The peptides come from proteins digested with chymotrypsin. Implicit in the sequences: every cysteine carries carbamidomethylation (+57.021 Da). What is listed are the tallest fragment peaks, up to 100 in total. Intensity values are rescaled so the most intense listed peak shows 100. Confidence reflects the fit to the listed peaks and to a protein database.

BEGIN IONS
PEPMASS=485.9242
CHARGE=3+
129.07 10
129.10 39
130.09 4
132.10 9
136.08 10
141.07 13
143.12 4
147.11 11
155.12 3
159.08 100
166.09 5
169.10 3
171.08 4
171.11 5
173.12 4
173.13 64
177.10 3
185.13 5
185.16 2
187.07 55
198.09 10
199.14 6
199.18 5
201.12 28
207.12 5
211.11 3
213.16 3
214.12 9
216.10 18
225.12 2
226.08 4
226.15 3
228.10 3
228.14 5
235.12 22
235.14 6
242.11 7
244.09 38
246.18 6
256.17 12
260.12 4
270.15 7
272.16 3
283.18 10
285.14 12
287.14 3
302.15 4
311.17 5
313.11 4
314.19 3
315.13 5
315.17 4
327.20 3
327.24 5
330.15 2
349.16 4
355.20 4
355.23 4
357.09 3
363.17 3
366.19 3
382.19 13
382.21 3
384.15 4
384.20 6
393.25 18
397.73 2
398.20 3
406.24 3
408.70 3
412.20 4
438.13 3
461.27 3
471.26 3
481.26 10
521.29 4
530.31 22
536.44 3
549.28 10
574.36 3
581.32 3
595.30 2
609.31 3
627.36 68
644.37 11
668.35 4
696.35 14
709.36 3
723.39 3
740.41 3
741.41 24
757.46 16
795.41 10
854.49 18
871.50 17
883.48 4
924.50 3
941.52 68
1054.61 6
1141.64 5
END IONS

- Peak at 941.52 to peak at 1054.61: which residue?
  They sit 113.09 apart, and that matches leucine or isoleucine (L/I) (residue mass 113.08).

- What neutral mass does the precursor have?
  By the relation M = (m/z − 1.00728) × 3, M is 1454.751 Da.

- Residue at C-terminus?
  Lysine (K)

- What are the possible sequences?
    DAGASISLNPHFVK (confidence 99%)

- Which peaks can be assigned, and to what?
  129.07 AG internal, 129.10 y1-H2O, 130.09 y1-NH3, 147.11 y1, 159.08 a2, 173.13 SI-CO internal, 187.07 b2, 201.12 SI internal, 207.12 PH-CO internal, 216.10 a3, 226.08 b3-H2O, 228.14 LN internal, 235.12 PH internal, 244.09 b3, 246.18 y2, 272.16 ASI internal, 285.14 HF internal, 287.14 a4, 314.19 y5++, 315.13 b4, 315.17 SLN internal, 349.16 NPH internal, 382.19 PHF internal, 384.15 b5-H2O, 384.20 HFV internal, 393.25 y3, 471.26 y8++, 481.26 PHFV internal, 530.31 y4, 627.36 y5, 741.41 y6, 854.49 y7, 924.50 y8-NH3, 941.52 y8, 1054.61 y9, 1141.64 y10

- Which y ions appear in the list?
  y1, y2, y3, y4, y5, y6, y7, y8, y9 and y10.

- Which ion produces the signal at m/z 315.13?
  The identity of the m/z 315.13 peak is b4: the first 4 residues (DAGA), charge 1+.